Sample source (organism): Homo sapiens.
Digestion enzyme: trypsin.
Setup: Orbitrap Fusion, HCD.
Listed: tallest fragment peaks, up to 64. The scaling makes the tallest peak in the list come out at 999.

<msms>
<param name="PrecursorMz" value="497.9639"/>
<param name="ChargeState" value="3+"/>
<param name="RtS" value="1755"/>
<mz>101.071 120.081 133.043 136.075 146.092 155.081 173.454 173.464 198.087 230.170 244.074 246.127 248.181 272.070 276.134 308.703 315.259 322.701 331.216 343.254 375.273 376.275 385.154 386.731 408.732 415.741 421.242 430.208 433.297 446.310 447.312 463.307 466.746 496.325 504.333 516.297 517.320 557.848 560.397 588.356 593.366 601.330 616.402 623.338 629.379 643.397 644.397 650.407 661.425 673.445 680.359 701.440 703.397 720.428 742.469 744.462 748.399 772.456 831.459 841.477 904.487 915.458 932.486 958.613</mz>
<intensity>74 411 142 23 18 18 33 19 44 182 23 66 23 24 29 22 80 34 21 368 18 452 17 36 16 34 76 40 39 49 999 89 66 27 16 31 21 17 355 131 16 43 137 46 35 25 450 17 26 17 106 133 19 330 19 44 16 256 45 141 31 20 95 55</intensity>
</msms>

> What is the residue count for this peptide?
Residues: 9.

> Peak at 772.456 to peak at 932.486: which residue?
The gap is 160.030, which matches cysteine (C) with carbamidomethylation, residue mass 160.031.

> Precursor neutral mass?
Subtract 1.00728 from the m/z and multiply the result by 3: 1490.870 Da.

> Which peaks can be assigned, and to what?
376.28 [y1]; 447.31 [y2]; 560.40 [y3]; 720.43 [y4]; 343.25 [b1]; 644.40 [b4]; 772.46 [b5]; 932.49 [b6]; 703.40 [y4-NH3]; 831.46 [y5-NH3]; 915.46 [b6-NH3]; 315.26 [a1]; 616.40 [a4]; 744.46 [a5]; 904.49 [a6]; 155.08 [internal-PG]; 276.13 [internal-FQ]; 430.21 [internal-PGFQ]; 101.07 [imm Q]; 120.08 [imm F]; 133.04 [imm C(cam)]; 230.17 [tag ion]

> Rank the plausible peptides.
1) [+229.1629]-IPGFQC[+57.0215]LAK[+229.1629] (confident)

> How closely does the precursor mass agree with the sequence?
Calculated m/z 497.9634 implies an error of +0.9 ppm.

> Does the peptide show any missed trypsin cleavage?
None present.

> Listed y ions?
y1, y2, y3 and y4.

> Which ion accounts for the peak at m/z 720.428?
Ion y4 is the peak at m/z 720.428: the last 4 residues (CLAK), charge 1+.